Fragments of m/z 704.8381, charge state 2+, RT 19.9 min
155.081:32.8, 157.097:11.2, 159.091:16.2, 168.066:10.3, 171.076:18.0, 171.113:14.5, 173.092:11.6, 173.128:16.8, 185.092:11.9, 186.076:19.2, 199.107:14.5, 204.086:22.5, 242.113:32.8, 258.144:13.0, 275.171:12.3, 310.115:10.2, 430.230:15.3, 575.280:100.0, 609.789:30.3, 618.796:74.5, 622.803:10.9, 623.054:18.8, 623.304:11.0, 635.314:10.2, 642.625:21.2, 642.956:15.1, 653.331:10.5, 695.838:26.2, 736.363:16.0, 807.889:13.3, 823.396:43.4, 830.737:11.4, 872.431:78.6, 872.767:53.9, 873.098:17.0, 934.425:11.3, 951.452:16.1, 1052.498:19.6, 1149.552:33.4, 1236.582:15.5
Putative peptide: ATSPTQSTSSWQK
Confidence: 99%
Close rivals: none in contention
Mods: none
Chemical formula: C59H93N17O23
Calculated mass: 1407.6630 Da
Precursor error: -1.0 ppm
Bonds covered: 8 of 12
Precursor neutral mass: 1407.662 Da
Order not fixed by the main ion series: A1-T2, S9-W11, Q12-K13
Assignments:
155.081 b2-H2O
157.097 int(SP-CO)
159.091 immonium W
171.113 int(PT-CO)
173.092 b2
185.092 int(SP)
199.107 int(PT)
242.113 b3-H2O
258.144 y2-NH3
275.171 y2
575.280 y10(2+)
609.789 y11-H2O(2+)
618.796 y11(2+)
635.314 y5
695.838 precursor-H2O(2+)
736.363 y6
823.396 y7
934.425 y8-NH3
951.452 y8
1052.498 y9
1149.552 y10
1236.582 y11

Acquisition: Cleaved with trypsin. Fragmentation type: HCD.